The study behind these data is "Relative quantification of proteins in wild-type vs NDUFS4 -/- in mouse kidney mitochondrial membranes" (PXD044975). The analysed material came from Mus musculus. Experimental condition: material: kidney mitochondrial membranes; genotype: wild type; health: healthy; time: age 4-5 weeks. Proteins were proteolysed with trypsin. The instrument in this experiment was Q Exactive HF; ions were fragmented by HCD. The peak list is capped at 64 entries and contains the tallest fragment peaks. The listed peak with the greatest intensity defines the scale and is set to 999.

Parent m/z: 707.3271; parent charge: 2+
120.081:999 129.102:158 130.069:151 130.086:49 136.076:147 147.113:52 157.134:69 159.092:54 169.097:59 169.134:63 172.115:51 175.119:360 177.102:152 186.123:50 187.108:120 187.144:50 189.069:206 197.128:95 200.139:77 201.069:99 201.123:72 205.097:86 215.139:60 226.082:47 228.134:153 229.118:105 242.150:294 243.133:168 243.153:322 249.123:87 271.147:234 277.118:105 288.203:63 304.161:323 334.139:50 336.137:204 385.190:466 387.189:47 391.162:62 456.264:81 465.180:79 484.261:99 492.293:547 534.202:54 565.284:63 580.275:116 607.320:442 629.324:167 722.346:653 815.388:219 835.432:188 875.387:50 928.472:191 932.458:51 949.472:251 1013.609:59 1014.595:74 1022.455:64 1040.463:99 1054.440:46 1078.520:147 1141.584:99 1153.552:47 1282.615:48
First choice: MGFENIDN(+0.98)GFLR (0.99)
Modifications: deamidation on N8 | Chemical formula: C62H92N16O20S | Precursor mass error: +0.1 ppm | Share of listed intensity explained: 52% | Cleavages seen: 10 of 11 | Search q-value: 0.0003 | Organism: Mus musculus | Measured neutral mass: 1412.640 Da | Residues the ladder does not order: G9-F10
Fragment ions: y1 +R 175.119, y2 +L 288.203, y4 +GF 492.293, y5 +N(+0.98) 607.320, y6 +D 722.346, y7 +I 835.432, y8 +N 949.472, y9 +E 1078.520, y11 +GF 1282.615, b2 +MG 189.069, b3 +F 336.137, b4 +E 465.180, int. GF-CO 177.102, int. NI-CO 200.139, int. ID-CO 201.123, int. GF 205.097, int. NI 228.134, int. ID 229.118, int. FE-CO 249.123, int. FE 277.118, int. GFE 334.139, int. FEN 391.162, F immonium 120.081